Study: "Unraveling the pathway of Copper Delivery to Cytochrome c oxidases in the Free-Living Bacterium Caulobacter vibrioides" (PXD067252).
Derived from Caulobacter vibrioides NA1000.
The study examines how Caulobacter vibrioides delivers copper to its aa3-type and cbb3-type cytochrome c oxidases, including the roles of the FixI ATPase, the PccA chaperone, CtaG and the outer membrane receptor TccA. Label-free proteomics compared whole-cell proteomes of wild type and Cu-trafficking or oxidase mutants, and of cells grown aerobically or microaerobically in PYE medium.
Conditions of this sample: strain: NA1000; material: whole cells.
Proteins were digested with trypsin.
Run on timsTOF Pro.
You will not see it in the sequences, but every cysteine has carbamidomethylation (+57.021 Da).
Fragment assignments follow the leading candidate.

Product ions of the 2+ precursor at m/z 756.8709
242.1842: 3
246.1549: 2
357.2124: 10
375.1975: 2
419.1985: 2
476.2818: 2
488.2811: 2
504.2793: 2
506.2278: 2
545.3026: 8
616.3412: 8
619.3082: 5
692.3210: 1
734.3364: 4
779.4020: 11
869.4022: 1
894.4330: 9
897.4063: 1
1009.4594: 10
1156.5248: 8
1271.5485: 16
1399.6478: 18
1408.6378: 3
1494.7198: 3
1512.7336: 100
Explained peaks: 242.1842 = b2+ | 246.1549 = y2+ | 357.2124 = b3+ | 375.1975 = y3+ | 476.2818 = a4+ | 488.2811 = y4+ | 504.2793 = b4+ | 545.3026 = y5+ | 616.3412 = y6+ | 619.3082 = b5+ | 734.3364 = b6+ | 779.4020 = y7+ | 869.4022 = a7+ | 894.4330 = y8+ | 897.4063 = b7+ | 1009.4594 = y9+ | 1156.5248 = y10+ | 1271.5485 = y11+ | 1399.6478 = y12+ | 1512.7336 = p+
Sequence: LKDFDDYAGLEAR
Reliability: very strong, 99%
Modifications: none | Elemental formula: C67H101N17O23 | Monoisotopic mass: 1511.7256 Da | Mass error: +1.1 ppm | Intensity explained: 95% | Protein match: Ribosome maturation factor RimP (rimP, B8GX01) | Organism: Caulobacter vibrioides